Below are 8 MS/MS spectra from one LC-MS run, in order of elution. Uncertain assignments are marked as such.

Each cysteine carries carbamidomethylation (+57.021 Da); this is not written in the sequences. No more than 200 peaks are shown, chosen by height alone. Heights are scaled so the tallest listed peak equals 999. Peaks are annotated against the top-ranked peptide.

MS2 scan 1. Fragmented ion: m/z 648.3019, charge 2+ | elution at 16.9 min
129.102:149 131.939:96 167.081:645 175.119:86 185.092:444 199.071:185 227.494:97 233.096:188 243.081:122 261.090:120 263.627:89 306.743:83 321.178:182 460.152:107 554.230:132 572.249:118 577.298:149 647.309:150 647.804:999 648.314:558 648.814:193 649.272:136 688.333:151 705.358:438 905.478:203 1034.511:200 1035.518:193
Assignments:
ion	m/z
y3	321.178
y5	577.298
y6	705.358
y8	905.478
y9	1034.511
b2	261.090
y1-H2O	129.102
y6-NH3	688.333
b2-H2O	243.081
b5-H2O	572.249
a2	233.096
parent++	647.804
y9 iso1	1035.518
Proposed sequence: EMESIQQQSSK at M+1, near certain, 99%
Theoretical neutral mass: 1293.5871 Da
Bonds covered: 5 of 10
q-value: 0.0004
Source protein: Mitofilin (DDB_G0270412, Q55BP9)

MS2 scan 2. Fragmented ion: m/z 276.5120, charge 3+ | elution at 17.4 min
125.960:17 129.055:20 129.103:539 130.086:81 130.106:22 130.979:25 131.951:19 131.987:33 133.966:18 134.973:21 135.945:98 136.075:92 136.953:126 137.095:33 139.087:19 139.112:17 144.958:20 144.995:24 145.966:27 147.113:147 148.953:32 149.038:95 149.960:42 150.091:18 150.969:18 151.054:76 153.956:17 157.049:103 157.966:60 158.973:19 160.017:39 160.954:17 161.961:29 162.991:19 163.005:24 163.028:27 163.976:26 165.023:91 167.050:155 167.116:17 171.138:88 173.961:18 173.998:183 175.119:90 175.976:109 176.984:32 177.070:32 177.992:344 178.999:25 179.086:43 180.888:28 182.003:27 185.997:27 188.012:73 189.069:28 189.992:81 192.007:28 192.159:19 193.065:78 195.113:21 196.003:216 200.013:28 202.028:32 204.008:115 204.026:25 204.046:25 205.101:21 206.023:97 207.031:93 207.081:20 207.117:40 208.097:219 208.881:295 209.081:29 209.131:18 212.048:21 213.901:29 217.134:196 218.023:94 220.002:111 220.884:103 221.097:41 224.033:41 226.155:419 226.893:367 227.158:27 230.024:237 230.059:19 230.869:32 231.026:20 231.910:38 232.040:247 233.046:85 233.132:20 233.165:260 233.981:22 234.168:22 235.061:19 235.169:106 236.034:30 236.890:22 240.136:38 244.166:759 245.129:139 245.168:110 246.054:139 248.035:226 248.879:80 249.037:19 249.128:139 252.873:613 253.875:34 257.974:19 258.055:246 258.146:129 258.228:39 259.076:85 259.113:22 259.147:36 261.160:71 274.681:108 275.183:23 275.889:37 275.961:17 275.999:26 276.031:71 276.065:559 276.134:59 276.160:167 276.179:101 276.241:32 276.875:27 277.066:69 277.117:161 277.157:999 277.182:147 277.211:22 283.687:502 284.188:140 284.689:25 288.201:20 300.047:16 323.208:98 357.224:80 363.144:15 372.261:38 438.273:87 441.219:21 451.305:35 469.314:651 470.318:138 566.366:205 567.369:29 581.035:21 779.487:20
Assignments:
ion	m/z
y1	147.113
y2	244.166
y3	372.261
y4	469.314
y5	566.366
y5++	283.687
b2	261.160
y1-H2O	129.103
y1-NH3	130.086
y2-H2O	226.155
y4-H2O	451.305
a2	233.165
parent+++	276.179
internal PPK	323.208
y1-H2O iso1	130.106
y2-H2O iso1	227.158
a2 iso1	234.168
y2 iso1	245.168
y5++ iso1	284.188
y5++ iso2	284.689
y4 iso1	470.318
y5 iso1	567.369
Proposed sequence: FLPPKPK at M+1, near certain, 99%
Theoretical neutral mass: 825.5113 Da
Bonds covered: 5 of 6
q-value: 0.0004
Source protein: Uncharacterized membrane protein DDB_G0293934 (DDB_G0293934, Q54B29)

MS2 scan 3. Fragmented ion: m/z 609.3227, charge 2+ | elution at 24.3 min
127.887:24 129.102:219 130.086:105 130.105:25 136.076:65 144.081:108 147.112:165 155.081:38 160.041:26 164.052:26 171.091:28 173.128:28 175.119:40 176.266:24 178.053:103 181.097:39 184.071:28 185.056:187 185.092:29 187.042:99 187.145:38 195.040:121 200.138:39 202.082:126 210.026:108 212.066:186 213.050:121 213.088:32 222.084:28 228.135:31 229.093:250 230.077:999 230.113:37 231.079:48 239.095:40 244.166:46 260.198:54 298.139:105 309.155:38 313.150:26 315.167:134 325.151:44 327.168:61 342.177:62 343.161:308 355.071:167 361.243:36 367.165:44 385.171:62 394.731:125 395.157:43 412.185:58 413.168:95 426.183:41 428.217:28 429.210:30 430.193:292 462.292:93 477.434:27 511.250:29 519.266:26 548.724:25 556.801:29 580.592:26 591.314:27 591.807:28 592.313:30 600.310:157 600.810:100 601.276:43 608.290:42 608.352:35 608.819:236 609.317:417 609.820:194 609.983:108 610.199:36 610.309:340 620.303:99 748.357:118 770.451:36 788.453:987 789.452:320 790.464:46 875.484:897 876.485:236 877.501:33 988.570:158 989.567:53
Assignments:
ion	m/z
y1	147.112
y2	260.198
y3	361.243
y4	462.292
y7	788.453
y7++	394.731
y8	875.484
y9	988.570
b2	230.077
b3	343.161
b4	430.193
y1-H2O	129.102
y1-NH3	130.086
y7-H2O	770.451
b2-H2O	212.066
b2-NH3	213.050
b3-H2O	325.151
b4-H2O	412.185
b4-NH3	413.168
a2	202.082
a3	315.167
parent-H2O++	600.310
internal SP	185.092
internal TQ	230.113
internal PTQ-H2O	309.155
internal PTQ	327.168
internal PTQT	428.217
y1-H2O iso1	130.105
b2 iso1	231.079
parent-H2O++ iso1	600.810
y7 iso1	789.452
y8 iso1	876.485
y9 iso1	989.567
Proposed sequence: NN(deam)LSPTQTTLK, toss-up, 55% / N(deam)NLSPTQTTLK, toss-up, 40%
The doubt is over which residue is modified.
Source protein: Nuclear pore complex protein DDB_G0274915 (DDB_G0274915, Q555D2)

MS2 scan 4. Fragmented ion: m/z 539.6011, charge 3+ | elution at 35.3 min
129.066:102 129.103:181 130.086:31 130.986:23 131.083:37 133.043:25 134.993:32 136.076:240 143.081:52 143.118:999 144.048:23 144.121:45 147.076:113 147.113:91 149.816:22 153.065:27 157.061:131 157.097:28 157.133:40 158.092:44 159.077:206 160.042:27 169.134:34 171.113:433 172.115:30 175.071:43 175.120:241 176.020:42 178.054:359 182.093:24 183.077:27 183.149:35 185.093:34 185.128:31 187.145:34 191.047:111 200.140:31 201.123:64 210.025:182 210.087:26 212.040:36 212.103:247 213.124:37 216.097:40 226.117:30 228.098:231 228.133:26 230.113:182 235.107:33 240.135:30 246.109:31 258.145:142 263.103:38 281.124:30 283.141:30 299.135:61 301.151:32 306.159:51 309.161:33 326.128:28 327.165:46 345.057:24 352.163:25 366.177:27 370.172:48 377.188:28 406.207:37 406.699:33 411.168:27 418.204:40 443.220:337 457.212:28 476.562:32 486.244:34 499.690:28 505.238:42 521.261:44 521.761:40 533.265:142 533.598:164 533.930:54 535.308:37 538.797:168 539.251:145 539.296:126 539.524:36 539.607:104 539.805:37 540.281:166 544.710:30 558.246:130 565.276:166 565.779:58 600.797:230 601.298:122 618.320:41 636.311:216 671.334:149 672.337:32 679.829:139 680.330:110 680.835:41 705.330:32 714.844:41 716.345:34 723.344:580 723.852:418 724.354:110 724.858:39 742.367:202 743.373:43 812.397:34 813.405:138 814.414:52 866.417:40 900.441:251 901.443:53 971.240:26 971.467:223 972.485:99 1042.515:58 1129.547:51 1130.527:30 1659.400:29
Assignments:
ion	m/z
y1	175.120
y2	306.159
y3	443.220
y4	558.246
y5	671.334
y6	742.367
y7	813.405
y8	900.441
y9	971.467
y9++	486.244
y10	1042.515
y11	1129.547
y11++	565.276
y12++	600.797
y13++	636.311
y14++	679.829
y15++	723.344
b2	171.113
b3	258.145
b9	716.345
y1-NH3	158.092
y15-NH3++	714.844
b3-H2O	240.135
b4-H2O	327.165
a2	143.118
parent-H2O+++	533.265
parent-NH3+++	533.598
internal SA-CO	131.083
internal AA	143.081
internal SS-CO	147.076
internal SS-H2O	157.061
internal AI-CO	157.133
internal SA	159.077
internal SS	175.071
internal AI	185.128
internal LS	201.123
internal SAA-H2O	212.103
internal SSA-H2O	228.098
internal SAA	230.113
internal SSA	246.109
internal AASA	301.151
internal IDH	366.177
a2 iso1	144.121
b2 iso1	172.115
parent-NH3+++ iso1	533.930
y11++ iso1	565.779
y12++ iso1	601.298
y5 iso1	672.337
y14++ iso1	680.330
y14++ iso2	680.835
y15++ iso1	723.852
y15++ iso2	724.354
y15++ iso3	724.858
y6 iso1	743.373
y7 iso1	814.414
y8 iso1	901.443
Proposed sequence: GLSSAASAASAAIDHMR at M+1, near certain, 99%
Theoretical neutral mass: 1614.7784 Da
Bonds covered: 15 of 16
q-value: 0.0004
Source protein: Probable malate dehydrogenase 2, mitochondrial (mdhB, Q54D04)

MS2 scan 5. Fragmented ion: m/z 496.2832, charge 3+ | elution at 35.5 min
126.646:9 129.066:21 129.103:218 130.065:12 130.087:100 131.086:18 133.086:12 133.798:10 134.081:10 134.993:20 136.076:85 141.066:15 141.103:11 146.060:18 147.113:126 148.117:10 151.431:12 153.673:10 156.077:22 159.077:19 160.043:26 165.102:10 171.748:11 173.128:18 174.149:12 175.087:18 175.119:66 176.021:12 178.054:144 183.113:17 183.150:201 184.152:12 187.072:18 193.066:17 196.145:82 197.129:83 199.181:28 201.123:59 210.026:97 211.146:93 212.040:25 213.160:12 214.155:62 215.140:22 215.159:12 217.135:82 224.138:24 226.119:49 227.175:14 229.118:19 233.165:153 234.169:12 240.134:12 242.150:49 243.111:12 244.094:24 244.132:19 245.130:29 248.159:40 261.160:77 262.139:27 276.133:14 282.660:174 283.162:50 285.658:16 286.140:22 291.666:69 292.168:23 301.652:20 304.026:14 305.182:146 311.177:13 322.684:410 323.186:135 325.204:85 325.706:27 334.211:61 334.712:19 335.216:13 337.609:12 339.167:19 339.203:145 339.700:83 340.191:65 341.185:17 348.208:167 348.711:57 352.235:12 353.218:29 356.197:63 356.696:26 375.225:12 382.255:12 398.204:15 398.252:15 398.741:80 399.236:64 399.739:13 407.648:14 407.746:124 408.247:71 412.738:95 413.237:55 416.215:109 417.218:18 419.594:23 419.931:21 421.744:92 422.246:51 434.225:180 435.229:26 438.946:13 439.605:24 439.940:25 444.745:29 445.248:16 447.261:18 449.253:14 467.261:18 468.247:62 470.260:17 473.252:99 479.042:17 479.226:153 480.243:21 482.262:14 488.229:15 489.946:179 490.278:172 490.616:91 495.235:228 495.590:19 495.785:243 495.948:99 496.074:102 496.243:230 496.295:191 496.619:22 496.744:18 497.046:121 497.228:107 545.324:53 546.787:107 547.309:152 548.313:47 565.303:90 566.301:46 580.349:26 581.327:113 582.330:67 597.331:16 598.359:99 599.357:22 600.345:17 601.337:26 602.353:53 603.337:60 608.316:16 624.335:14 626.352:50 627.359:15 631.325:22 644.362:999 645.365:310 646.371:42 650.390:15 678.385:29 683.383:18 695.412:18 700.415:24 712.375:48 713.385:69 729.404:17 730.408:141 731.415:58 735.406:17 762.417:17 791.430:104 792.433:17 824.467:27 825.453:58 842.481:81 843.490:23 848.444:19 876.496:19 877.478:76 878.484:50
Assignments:
ion	m/z
y1	147.113
y2	248.159
y3	305.182
y4	434.225
y5	547.309
y6	644.362
y6++	322.684
y7	791.430
y8++	444.745
b2	242.150
b5	598.359
b6	695.412
b6++	348.208
b7	842.481
b7++	421.744
y1-H2O	129.103
y1-NH3	130.087
y4-H2O	416.215
y6-H2O	626.352
b2-H2O	224.138
b3-H2O	352.235
b3-NH3	353.218
b4-H2O	467.261
b4-NH3	468.247
b5-H2O	580.349
b5-NH3	581.327
b6-NH3	678.385
b6-H2O++	339.203
b7-H2O	824.467
b7-NH3	825.453
b7-H2O++	412.738
a2	214.155
parent-H2O+++	489.946
parent+++	495.948
internal GT-H2O	141.066
internal GT	159.077
internal LP-CO	183.150
internal EG	187.072
internal DL-CO	201.123
internal LP	211.146
internal PF-CO	217.135
internal DL	229.118
internal KD	244.132
internal PF	245.130
y1 iso1	148.117
internal LP-CO iso1	184.152
a2 iso1	215.159
y6++ iso1	323.186
b6++ iso1	348.711
b7-H2O++ iso1	413.237
y4-H2O iso1	417.218
b7++ iso1	422.246
y4 iso1	435.229
y8++ iso1	445.248
parent-H2O+++ iso1	490.278
parent-H2O+++ iso2	490.616
y5 iso1	548.313
b5-NH3 iso1	582.330
y6-H2O iso1	627.359
y6 iso1	645.365
y6 iso2	646.371
y7 iso1	792.433
b7 iso1	843.490
Proposed sequence: QIKDLPFPIEGTK at M+1, near certain, 99%
Theoretical neutral mass: 1484.8239 Da
Bonds covered: 9 of 12
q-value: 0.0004
Source protein: RCR-type E3 ubiquitin transferase (DDB_G0284853, Q54P29)

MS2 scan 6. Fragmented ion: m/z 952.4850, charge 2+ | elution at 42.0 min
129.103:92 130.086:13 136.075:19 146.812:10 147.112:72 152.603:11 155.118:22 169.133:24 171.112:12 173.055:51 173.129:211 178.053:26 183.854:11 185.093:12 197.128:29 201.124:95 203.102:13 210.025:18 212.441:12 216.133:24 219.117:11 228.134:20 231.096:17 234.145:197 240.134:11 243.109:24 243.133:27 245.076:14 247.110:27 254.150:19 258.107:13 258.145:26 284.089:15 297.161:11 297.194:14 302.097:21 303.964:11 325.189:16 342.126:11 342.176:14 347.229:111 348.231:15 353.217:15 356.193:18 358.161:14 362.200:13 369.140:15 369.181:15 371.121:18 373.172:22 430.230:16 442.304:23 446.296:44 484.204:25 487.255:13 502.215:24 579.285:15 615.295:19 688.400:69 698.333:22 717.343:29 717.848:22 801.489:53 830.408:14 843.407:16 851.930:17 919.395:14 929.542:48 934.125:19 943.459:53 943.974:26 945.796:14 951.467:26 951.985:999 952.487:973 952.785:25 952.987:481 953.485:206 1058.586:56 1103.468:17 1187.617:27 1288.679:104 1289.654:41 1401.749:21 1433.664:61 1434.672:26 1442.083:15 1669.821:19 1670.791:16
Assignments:
ion	m/z
y1	147.112
y2	234.145
y3	347.229
y4	446.296
y6	688.400
y7	801.489
y8	929.542
y9	1058.586
y10	1187.617
y11	1288.679
y12	1401.749
y15++	851.930
b2	201.124
b3	258.145
b4	373.172
b5	502.215
b6	615.295
b15	1669.821
y1-H2O	129.103
y1-NH3	130.086
y2-H2O	216.133
y15-NH3++	843.407
b3-H2O	240.134
b5-H2O	484.204
b7-H2O	698.333
a2	173.129
parent++	951.985
internal IG	171.112
internal GD	173.055
internal TE-CO	203.102
internal LN	228.134
internal TE	231.096
internal NQ	243.109
internal EL	243.133
internal DE	245.076
internal EQ	258.107
internal GDE-H2O	284.089
internal GDE	302.097
internal NQV	342.176
internal QLN	356.193
internal DEL	358.161
y3 iso1	348.231
parent++ iso1	952.487
parent++ iso2	952.987
parent++ iso3	953.485
Proposed sequence: SIGDELTEEQLNQVISK at M+1, near certain, 99%
Theoretical neutral mass: 1901.9582 Da
Bonds covered: 14 of 16
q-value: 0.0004
Source protein: Alpha-actinin A (abpA, P05095)

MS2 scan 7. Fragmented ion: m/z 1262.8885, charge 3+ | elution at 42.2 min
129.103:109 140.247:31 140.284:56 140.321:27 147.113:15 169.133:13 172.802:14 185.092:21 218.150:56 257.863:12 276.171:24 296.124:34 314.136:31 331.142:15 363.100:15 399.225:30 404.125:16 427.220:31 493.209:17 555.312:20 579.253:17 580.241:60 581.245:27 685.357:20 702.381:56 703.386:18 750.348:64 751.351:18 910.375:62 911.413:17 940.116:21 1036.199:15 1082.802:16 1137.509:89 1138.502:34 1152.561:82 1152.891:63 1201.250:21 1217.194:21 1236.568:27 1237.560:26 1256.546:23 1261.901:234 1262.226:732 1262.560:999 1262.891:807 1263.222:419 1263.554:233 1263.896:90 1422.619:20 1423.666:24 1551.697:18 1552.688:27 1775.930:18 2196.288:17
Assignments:
ion	m/z
y1	147.113
y2	218.150
y4	493.209
y5	580.241
y7	750.348
y8	910.375
y10	1137.509
y11	1236.568
y13	1551.697
y16++	911.413
b2	276.171
b6	702.381
y1-H2O	129.103
b6-NH3	685.357
internal PSE-H2O	296.124
internal PSE	314.136
internal LCG	331.142
internal SCD	363.100
internal NCE	404.125
internal PSEI	427.220
y5 iso1	581.245
b6 iso1	703.386
y7 iso1	751.351
y13 iso1	1552.688
Proposed sequence: FKPSEIPNSSNCPTNCENGVEWVNLCGLSCDAK at M+3, toss-up, 40% / FKPSEIPNSSNCPTNCEN(deam)GVEWVNLCGLSCDAK at M+2, long shot, 25% / FKPSEIPNSSN(deam)CPTNCENGVEWVNLCGLSCDAK at M+2, long shot, 5% / FKPSEIPNSSNCPTN(deam)CENGVEWVNLCGLSCDAK at M+2, long shot, 5%
A deamidated peptide is hard to tell from a heavier isotope of the unmodified one.
Source protein: Spore coat protein SP96 (cotA, P14328)

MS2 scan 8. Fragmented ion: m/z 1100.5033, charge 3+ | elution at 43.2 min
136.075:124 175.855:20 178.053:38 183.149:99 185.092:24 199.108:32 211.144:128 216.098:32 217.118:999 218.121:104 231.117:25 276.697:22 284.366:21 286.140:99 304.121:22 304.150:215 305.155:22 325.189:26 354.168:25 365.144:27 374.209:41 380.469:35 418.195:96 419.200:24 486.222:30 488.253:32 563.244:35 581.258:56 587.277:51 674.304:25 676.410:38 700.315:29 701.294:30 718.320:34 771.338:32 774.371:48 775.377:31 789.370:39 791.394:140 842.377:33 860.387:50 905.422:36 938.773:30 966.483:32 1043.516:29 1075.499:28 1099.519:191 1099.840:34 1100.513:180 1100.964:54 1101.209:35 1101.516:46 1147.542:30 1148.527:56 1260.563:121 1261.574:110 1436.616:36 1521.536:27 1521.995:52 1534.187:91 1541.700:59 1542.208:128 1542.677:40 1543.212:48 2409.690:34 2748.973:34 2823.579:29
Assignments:
ion	m/z
y2	217.118
y3	304.150
y4	418.195
y5	581.258
y7	791.394
y8	905.422
y11	1148.527
y14	1436.616
b6	587.277
b7	718.320
b8	789.370
b9	860.387
b11	1075.499
b13	1260.563
y2-H2O	199.108
y3-H2O	286.140
y5-H2O	563.244
y7-NH3	774.371
b7-H2O	700.315
b7-NH3	701.294
b8-H2O	771.338
b9-H2O	842.377
internal PL-CO	183.149
internal SP	185.092
internal PL	211.144
internal SQ	216.098
internal VM	231.117
internal NPL	325.189
internal YNS	365.144
internal PLY	374.209
internal NPLY	488.253
imm Y	136.075
y2 iso1	218.121
y3 iso1	305.155
y4 iso1	419.200
y7-NH3 iso1	775.377
b13 iso1	1261.574
Proposed sequence: TSQGNVMAASQANPLYTQSSNGGENPLYNSPT at M+1, very likely, 90%
Theoretical neutral mass: 3297.4844 Da
Bonds covered: 14 of 31
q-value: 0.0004
Source protein: Protein psiM (psiM, Q54P69)

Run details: The biological material was derived from Dictyostelium discoideum. Anti-FOS antibody bead immunoprecipitation from CHAPS lysate, elution with methylfucoside in urea, reduction, alkylation, LysC/trypsin digestion, C18 cleanup; nanoLC 75 min gradient, Q Exactive Plus, stepped HCD, top 20. Experimental condition: strain: AX3; genotype: wild type; treatment: immunoprecipitation with anti-O-Ser-fucose antibody; extract: anti-FOS immunoprecipitate. For digestion, trypsin was used. MS instrument: Q Exactive Plus | fragmentation: HCD.